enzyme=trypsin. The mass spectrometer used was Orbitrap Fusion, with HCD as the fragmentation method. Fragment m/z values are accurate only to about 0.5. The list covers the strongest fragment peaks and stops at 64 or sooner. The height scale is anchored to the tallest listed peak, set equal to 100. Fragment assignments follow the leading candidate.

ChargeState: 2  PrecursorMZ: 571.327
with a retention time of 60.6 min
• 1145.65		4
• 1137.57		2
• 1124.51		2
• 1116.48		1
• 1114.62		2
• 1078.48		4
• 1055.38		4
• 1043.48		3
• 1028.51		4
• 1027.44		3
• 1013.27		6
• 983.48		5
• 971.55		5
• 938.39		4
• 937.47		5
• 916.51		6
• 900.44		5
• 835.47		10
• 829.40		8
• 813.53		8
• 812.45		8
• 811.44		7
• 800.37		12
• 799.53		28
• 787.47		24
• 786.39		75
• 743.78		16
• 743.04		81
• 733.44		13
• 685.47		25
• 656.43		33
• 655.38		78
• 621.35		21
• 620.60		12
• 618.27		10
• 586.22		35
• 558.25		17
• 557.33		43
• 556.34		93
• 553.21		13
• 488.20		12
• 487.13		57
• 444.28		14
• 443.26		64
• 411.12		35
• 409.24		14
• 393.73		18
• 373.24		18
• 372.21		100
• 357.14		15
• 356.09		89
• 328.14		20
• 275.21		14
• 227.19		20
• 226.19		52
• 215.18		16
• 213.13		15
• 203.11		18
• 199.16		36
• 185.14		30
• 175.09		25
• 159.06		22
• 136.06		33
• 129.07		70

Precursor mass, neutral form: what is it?
1140.639 Da, which is the difference m/z − 1.00728 multiplied by 2.

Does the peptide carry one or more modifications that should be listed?
Yes, the following: cyclisation to pyroglutamate on the N-terminus.

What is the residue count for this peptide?
The peptide has 10 residues.

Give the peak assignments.
y2 (275.21); y3 (372.21); y4 (443.26); y5 (556.34); y6 (655.38); y7 (786.39); y7 2+ (393.73); b3 (356.09); b4 (487.13); b5 (586.22); y1-H2O (129.07); a2 (215.18); a3 (328.14); b3 isotope (357.14); y3 isotope (373.24); y4 isotope (444.28); b4 isotope (488.20); y5 isotope (557.33); y6 isotope (656.43); y7 isotope (787.47)

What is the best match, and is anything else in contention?
(-17.03)-QMIMVLAPKK [99%]

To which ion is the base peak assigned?
For m/z 372.21, the assignment is y3: the last 3 residues (PKK), charge 1+.

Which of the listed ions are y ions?
y2, y3, y4, y5, y6 and y7.